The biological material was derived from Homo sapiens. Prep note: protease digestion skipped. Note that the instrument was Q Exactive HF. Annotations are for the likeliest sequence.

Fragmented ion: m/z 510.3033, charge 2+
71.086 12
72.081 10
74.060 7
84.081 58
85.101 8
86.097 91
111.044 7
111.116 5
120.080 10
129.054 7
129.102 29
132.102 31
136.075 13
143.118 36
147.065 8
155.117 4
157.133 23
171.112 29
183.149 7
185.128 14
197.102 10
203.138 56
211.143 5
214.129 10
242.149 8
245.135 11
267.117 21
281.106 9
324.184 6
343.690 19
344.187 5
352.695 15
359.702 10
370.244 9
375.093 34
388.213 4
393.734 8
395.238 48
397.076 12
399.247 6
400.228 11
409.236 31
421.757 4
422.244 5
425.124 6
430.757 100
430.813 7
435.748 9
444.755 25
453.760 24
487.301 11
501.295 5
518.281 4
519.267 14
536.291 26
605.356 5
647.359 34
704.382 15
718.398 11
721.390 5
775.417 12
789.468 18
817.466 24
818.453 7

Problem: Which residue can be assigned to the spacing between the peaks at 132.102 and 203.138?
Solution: The separation is 71.036, consistent with alanine (A) at residue mass 71.037.

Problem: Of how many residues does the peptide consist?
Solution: Residue count: 10.

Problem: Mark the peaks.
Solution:
| m/z | ion |
|---|---|
| 132.10 | y_1 |
| 203.14 | y_2 |
| 214.13 | b_2 |
| 519.27 | b_5 |
| 647.36 | b_6 |
| 324.18 | b_6²⁺ |
| 704.38 | b_7 |
| 352.70 | b_7²⁺ |
| 817.47 | b_8 |
| 409.24 | b_8²⁺ |
| 444.76 | b_9²⁺ |
| 185.13 | y_2-H2O |
| 197.10 | b_2-NH3 |
| 343.69 | b_7-H2O²⁺ |
| 400.23 | b_8-H2O²⁺ |
| 435.75 | b_9-H2O²⁺ |
| 789.47 | a_8 |
| 501.30 | p-H2O²⁺ |
| 242.15 | internal GLA |
| 370.24 | internal KGLA |
| 74.06 | immonium T |
| 84.08 | immonium K-NH3 |
| 86.10 | immonium L/I |
| 120.08 | immonium F |

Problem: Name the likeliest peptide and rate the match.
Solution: GRFGTKGLAI
Posterior probability: 99%